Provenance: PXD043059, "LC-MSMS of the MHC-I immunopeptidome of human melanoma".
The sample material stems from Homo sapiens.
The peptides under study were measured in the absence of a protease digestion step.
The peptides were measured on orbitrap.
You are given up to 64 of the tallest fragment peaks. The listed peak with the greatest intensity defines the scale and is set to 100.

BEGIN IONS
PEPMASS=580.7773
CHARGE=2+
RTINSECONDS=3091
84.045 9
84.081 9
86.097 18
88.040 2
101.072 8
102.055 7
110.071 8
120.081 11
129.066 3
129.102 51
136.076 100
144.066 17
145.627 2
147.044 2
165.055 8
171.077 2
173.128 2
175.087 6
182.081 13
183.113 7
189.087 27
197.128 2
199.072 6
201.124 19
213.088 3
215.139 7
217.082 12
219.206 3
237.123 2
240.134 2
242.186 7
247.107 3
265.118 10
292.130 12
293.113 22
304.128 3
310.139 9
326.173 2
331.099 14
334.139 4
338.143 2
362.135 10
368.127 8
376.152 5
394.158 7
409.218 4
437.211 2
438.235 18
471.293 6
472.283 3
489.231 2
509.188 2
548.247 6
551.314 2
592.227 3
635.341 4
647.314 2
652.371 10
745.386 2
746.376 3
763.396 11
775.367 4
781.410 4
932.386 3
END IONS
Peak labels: immonium E-H2O at 84.045 | immonium K-NH3 at 84.081 | immonium L/I at 86.097 | a1 at 88.040 | immonium Q at 101.072 | immonium E at 102.055 | immonium Y at 136.076 | y1 at 182.081 | a2 at 189.087 | int TI-H2O at 197.128 | b2-H2O at 199.072 | int TI at 215.139 | b2 at 217.082 | int TY-CO at 237.123 | int IK at 242.186 | int TY-H2O at 247.107 | int TY at 265.118 | y2-H2O at 292.130 | y2-NH3 at 293.113 | y2 at 310.139 | b3-H2O at 362.135 | int TYE-H2O at 376.152 | int TYE at 394.158 | y3 at 438.235 | int TIKQ at 471.293 | b4 at 509.188 | y4 at 551.314 | b5-H2O at 592.227 | y5-NH3 at 635.341 | y5 at 652.371 | y6-H2O at 763.396 | y6 at 781.410
Shortlist:
1. DTYETIKQY | near certain
PTMs: none | Chemical formula: C52H77N11O19 | Cleavages seen: 7 of 8 | From protein: Mucolipin-3 (MCOLN3, Q8TDD5) | Order taken from the database: D1-T2